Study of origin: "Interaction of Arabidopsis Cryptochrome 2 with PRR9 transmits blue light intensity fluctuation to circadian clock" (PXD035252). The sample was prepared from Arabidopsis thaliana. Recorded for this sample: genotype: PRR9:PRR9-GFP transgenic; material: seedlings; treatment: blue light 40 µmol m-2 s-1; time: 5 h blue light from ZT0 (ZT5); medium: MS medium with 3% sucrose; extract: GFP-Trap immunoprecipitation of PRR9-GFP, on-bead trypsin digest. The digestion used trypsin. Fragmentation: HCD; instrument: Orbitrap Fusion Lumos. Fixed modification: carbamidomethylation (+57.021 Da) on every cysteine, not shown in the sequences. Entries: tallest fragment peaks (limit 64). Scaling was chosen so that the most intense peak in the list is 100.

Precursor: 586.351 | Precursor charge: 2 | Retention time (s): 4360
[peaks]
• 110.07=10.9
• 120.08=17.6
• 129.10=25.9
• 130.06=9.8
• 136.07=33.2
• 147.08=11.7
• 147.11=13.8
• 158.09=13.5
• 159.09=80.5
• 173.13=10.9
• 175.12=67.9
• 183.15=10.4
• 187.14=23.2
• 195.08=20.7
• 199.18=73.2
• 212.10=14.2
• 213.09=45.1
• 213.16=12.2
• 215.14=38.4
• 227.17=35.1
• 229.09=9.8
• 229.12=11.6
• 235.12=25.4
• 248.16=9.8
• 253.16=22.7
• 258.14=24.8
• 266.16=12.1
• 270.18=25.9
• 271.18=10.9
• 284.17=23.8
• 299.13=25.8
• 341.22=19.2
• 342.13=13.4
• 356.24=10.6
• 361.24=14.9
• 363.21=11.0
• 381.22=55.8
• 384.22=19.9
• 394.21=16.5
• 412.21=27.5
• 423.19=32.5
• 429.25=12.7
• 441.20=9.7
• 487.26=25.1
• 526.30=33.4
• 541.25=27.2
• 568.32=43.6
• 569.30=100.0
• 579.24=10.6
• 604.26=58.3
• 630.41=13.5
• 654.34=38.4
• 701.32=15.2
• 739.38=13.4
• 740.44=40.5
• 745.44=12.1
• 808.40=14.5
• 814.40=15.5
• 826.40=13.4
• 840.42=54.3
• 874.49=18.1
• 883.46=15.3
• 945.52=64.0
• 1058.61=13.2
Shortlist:
- IIAEDLGVITK (confidence 99%)
Modified residues: none
Molecular formula: C53H94N12O17
Theoretical neutral mass: 1170.6860 Da
Explained intensity: 18%
Backbone bonds with an ion: 8 of 10
Neutral mass: 1170.687 Da
Order not shown by the fragments: L6-V8
Annotation: 129.10: y(1)-H2O, 147.11: y(1), 199.18: a(2), 227.17: b(2), 248.16: y(2), 361.24: y(3), 630.41: y(6), 745.44: y(7), 874.49: y(8), 945.52: y(9), 1058.61: y(10)